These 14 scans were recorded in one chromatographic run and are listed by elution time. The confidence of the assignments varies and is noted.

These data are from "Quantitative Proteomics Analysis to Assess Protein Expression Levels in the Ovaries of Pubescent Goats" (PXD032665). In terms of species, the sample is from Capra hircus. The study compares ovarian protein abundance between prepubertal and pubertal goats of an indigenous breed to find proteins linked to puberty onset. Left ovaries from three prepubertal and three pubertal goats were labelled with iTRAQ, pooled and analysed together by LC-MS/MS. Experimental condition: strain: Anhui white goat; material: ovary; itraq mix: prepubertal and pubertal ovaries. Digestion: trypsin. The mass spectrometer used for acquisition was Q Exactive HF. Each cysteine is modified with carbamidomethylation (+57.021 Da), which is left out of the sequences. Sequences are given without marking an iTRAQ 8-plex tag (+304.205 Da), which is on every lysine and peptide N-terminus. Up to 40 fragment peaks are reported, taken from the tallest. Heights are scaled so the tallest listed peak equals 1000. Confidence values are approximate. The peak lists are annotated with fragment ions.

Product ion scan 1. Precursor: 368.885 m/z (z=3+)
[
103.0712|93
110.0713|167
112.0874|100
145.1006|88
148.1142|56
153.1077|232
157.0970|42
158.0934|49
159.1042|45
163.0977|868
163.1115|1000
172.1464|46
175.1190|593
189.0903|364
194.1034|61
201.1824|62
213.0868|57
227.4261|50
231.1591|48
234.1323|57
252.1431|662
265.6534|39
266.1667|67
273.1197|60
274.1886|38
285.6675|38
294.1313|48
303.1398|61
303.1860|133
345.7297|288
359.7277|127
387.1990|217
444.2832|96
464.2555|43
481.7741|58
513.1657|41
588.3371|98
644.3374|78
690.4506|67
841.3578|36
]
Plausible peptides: no peptide assigned

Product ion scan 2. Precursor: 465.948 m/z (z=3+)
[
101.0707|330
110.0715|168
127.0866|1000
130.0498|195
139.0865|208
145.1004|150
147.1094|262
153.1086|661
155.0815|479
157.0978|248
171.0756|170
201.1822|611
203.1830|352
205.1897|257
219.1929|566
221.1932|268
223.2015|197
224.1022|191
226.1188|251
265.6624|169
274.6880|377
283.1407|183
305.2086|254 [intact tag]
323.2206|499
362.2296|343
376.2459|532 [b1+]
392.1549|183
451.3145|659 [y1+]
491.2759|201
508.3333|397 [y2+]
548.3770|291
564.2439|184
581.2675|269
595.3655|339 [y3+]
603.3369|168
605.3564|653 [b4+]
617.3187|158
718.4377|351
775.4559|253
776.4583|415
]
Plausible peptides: {"AATGVPSGK": 0.70, "something unlisted": 0.30}

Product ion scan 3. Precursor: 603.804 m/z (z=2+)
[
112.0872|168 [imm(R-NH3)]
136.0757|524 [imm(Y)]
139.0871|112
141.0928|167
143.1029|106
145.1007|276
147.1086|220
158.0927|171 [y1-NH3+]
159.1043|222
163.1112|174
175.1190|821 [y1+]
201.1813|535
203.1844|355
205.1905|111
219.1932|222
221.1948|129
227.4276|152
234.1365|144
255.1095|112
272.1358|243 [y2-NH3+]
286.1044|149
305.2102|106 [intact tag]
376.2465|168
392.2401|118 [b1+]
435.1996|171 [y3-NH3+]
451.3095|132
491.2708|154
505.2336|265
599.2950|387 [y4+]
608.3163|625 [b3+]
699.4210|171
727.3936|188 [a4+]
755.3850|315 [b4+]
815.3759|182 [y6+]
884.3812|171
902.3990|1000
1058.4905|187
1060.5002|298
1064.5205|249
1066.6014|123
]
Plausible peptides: {"SSEFYNR": 0.30, "something unlisted": 0.70}

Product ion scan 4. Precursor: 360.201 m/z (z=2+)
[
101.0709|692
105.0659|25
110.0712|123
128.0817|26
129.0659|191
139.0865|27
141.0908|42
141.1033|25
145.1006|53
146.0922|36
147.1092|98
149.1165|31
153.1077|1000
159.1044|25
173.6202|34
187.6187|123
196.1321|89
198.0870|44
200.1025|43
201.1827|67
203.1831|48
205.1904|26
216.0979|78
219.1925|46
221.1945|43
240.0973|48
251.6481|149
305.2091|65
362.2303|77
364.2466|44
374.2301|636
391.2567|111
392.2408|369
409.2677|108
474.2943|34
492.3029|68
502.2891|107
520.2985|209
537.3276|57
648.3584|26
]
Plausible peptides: no confident match

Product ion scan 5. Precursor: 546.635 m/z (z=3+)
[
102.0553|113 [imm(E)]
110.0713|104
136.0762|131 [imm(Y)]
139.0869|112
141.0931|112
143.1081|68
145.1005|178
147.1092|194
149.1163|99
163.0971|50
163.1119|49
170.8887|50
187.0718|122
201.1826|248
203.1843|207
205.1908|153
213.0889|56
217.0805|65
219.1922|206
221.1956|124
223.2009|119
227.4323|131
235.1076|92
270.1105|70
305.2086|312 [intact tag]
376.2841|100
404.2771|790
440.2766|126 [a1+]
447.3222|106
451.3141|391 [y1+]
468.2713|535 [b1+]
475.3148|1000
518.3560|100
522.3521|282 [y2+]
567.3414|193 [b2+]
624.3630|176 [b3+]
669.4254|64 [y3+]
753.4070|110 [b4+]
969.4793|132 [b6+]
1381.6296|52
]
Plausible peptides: {"YVGETDFAK": 0.95}

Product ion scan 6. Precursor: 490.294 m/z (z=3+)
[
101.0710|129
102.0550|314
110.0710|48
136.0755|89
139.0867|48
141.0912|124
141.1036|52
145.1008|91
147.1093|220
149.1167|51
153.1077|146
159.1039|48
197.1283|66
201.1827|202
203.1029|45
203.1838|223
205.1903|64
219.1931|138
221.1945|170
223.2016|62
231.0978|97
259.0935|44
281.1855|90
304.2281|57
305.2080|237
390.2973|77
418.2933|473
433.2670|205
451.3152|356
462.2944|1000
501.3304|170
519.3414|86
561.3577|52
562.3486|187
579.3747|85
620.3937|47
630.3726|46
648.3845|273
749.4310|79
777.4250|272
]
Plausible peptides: unknown

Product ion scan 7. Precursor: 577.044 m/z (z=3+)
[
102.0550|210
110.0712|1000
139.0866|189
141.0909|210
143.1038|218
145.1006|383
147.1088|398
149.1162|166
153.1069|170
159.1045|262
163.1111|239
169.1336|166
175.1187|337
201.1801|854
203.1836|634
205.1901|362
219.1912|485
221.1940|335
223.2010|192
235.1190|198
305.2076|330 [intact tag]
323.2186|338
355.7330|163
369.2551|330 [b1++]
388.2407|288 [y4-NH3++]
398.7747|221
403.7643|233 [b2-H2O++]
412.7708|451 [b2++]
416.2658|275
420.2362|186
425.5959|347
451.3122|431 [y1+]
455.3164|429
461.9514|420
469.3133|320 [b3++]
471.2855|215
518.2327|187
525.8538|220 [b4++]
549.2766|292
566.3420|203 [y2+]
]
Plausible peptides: {"KSILLDK": 0.85, "something unlisted": 0.15}

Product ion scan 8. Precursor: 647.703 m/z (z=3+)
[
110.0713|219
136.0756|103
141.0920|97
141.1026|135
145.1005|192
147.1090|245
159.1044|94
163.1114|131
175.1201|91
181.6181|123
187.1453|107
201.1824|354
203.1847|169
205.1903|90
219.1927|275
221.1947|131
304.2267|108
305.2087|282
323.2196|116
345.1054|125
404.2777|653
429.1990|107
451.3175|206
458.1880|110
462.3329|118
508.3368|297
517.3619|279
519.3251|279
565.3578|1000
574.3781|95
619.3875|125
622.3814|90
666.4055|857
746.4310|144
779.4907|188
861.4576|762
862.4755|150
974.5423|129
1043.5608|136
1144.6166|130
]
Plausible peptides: unknown

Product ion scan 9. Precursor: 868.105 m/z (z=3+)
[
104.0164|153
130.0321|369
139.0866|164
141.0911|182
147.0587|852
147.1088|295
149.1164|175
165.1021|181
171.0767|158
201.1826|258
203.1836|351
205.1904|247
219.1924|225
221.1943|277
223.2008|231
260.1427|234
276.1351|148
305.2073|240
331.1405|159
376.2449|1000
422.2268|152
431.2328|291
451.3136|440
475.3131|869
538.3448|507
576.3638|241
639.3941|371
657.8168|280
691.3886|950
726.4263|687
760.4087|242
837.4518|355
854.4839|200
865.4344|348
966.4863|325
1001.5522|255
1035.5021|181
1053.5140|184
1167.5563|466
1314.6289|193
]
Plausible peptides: no confident match

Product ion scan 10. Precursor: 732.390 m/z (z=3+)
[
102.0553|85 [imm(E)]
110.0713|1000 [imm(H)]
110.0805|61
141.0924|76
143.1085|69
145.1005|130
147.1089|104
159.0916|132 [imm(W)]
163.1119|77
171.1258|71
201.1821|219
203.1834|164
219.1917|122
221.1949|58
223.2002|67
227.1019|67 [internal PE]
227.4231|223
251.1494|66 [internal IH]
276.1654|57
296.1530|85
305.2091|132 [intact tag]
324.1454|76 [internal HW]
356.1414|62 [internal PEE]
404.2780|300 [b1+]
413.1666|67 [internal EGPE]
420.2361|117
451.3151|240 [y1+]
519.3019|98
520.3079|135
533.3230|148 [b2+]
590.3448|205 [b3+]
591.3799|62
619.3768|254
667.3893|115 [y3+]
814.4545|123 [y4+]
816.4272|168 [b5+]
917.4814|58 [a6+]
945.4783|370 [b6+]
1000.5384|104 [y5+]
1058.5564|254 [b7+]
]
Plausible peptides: {"VEGPEEIHWFTDK": 0.99}

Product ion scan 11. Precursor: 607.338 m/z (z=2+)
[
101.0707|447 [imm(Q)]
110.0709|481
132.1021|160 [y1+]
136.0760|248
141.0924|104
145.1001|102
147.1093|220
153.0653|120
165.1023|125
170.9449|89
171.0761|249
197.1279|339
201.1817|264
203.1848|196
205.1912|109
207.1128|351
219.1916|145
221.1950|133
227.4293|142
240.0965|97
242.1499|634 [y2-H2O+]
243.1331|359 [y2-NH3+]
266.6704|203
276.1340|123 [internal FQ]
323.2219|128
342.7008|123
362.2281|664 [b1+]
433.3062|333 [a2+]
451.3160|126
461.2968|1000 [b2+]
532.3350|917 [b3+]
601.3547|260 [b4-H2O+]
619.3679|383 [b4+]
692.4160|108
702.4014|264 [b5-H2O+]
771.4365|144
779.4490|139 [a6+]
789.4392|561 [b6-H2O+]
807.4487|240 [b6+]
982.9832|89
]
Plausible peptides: {"GVASTSFQI": 0.90}

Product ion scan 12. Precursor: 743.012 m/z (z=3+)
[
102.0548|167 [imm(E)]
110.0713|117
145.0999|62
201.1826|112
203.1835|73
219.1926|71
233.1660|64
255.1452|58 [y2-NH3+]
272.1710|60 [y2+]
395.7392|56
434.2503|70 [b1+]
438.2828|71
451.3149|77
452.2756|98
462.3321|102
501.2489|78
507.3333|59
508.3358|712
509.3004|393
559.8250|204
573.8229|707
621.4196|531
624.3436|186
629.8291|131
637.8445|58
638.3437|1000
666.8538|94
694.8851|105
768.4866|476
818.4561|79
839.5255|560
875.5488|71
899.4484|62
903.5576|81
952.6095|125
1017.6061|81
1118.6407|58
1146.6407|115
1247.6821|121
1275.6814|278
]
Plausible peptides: {"ESQGNESDLFM[Oxidation]SYFPR": 0.35, "something unlisted": 0.65}

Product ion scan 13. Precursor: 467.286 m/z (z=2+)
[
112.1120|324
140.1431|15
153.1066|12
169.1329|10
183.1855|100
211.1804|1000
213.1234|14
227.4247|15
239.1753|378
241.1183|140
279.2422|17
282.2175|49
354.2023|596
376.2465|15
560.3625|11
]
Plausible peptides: unknown

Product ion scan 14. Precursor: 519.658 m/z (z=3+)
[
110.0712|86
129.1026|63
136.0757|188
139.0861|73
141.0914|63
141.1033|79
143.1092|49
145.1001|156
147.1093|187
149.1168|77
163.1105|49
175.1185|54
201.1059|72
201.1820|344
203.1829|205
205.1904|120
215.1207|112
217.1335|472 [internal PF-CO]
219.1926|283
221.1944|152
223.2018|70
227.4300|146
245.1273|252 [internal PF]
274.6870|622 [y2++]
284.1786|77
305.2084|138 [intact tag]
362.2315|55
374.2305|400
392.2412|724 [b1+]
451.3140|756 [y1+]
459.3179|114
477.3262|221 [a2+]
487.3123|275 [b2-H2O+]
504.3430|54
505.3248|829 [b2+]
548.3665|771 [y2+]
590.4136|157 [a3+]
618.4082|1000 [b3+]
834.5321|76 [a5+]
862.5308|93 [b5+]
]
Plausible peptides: {"SILPFFPK": 0.85, "something unlisted": 0.15}